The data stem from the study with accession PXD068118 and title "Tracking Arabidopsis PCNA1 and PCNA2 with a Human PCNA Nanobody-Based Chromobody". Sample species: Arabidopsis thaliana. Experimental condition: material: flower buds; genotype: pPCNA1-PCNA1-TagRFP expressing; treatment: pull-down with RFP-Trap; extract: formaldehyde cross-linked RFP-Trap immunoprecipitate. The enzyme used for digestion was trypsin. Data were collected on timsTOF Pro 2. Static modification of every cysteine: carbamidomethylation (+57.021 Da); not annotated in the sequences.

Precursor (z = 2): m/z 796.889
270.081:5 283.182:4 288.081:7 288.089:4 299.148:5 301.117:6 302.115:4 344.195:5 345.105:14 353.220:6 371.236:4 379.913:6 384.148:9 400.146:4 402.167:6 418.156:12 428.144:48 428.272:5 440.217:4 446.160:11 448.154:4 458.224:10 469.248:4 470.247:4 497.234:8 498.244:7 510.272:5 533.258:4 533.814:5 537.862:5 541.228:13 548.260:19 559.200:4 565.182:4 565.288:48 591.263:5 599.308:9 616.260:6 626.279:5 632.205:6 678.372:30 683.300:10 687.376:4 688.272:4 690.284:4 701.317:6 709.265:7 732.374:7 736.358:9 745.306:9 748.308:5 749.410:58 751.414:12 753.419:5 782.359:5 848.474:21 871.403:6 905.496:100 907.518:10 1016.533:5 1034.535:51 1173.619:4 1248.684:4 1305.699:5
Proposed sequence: no reliable match
Precursor neutral mass: 1591.763 Da